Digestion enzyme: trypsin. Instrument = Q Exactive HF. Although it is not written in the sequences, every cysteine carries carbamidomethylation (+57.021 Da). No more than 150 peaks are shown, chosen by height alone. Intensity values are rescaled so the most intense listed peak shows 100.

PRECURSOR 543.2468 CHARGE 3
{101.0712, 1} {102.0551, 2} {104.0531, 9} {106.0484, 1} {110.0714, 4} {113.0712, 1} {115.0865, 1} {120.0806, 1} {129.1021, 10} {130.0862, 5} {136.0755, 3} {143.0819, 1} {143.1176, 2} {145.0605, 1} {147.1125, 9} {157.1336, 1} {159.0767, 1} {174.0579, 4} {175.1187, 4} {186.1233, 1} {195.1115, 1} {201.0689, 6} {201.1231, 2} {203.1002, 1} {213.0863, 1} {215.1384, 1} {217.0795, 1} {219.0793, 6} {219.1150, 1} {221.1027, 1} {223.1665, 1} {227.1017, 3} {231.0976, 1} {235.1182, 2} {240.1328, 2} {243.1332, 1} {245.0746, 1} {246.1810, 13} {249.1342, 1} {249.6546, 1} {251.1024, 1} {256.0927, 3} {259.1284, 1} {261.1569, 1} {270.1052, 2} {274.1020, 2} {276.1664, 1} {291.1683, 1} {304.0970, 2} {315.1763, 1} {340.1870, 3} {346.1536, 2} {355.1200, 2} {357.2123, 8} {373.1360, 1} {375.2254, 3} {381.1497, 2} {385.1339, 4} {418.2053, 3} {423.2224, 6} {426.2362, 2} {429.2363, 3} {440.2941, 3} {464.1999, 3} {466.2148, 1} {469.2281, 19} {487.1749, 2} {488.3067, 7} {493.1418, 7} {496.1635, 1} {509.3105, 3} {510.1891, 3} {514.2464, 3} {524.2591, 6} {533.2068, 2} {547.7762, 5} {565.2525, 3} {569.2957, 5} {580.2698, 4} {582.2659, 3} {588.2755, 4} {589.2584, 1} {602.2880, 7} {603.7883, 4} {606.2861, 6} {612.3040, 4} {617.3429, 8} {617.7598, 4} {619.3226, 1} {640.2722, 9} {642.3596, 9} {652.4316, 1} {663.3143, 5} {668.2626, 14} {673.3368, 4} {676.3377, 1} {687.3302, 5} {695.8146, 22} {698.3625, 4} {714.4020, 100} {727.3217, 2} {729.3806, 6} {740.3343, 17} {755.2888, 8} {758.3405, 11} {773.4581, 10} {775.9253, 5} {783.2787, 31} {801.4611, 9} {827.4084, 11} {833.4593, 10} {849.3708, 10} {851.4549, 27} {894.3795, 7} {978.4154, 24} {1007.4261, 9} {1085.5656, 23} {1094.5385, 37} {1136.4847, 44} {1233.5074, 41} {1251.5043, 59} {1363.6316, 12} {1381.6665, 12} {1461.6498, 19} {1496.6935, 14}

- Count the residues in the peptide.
  The peptide is 14 residues long.

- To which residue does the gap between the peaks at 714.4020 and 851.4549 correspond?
  The difference is 137.0529, which corresponds to histidine (H), residue mass 137.0589.

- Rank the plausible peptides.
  {"MDGTENEHPEIEVK": 0.99}

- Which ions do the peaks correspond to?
  102.06  immonium E
104.05  immonium M
110.07  immonium H
129.10  y1-H2O
130.09  y1-NH3
147.11  y1
219.08  a2
246.18  y2
256.09  internal-DGT-H2O
274.10  internal-DGT
304.10  b3
340.19  internal-PEI
357.21  y3-H2O
373.14  internal-ENE
375.23  y3
381.15  internal-NEH
426.24  y7 2+
469.23  internal-PEIE
488.31  y4
547.78  y9 2+
603.79  y10-NH3 2+
612.30  y10 2+
617.34  y5
714.40  y6
740.33  y13-NH3 2+
833.46  y7-H2O
851.45  y7
1094.54  y9
1363.63  y12-H2O
1381.67  y12
1496.69  y13

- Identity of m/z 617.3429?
  Identity of m/z 617.3429: y5 - the last 5 residues (EIEVK), charge 1+.

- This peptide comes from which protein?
  Protein disulfide-isomerase (PDI, O48949), residues 451 to 464.